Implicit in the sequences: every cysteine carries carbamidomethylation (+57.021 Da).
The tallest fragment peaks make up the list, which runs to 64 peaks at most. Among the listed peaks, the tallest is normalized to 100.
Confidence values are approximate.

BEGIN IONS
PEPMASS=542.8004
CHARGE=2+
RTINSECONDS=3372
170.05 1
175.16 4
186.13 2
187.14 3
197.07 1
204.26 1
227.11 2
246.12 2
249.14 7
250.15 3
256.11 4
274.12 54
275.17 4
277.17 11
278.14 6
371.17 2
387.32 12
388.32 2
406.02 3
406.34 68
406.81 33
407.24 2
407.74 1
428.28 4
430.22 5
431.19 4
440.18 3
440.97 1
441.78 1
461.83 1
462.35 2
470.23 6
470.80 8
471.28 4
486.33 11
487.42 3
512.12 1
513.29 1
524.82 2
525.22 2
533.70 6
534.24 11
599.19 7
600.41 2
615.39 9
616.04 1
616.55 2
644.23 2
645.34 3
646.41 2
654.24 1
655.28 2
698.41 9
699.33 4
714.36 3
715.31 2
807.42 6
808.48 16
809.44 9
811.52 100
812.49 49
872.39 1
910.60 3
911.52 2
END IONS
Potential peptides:
- SGEPVEVIVR (confident, 99%)
Elemental formula: C47H81N13O16; Monoisotopic mass: 1083.5924 Da; Precursor mass error: -5.7 ppm; Explained intensity: 67%; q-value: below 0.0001; From protein: MSP domain-containing protein (AB1Y20_013038, A0AB34IKE5); Stretches of unproven order: S1-G2, I8-V9
Ions assigned: 175.16 [y1], 256.11 [b3-H2O], 274.12 [b3 or y2], 387.32 [y3], 388.32 [y3 iso1], 406.34 [y7++], 470.23 [b5], 470.80 [y8++], 486.33 [y4], 487.42 [y4 iso1], 599.19 [b6], 615.39 [y5], 698.41 [b7], 699.33 [b7 iso1], 714.36 [y6], 715.31 [y6 iso1], 811.52 [y7], 812.49 [y7 iso1], 910.60 [b9], 911.52 [b9 iso1]

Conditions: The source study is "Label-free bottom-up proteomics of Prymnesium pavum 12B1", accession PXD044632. The sample comes from Prymnesium parvum. The sample: strain: 12B1; material: lyophilized cell pellet; extract: tryptic peptides (urea/SDS lysate). The proteins were cleaved with trypsin. Setup: Orbitrap Fusion, CID. Fragment tolerance: 0.5 m/z.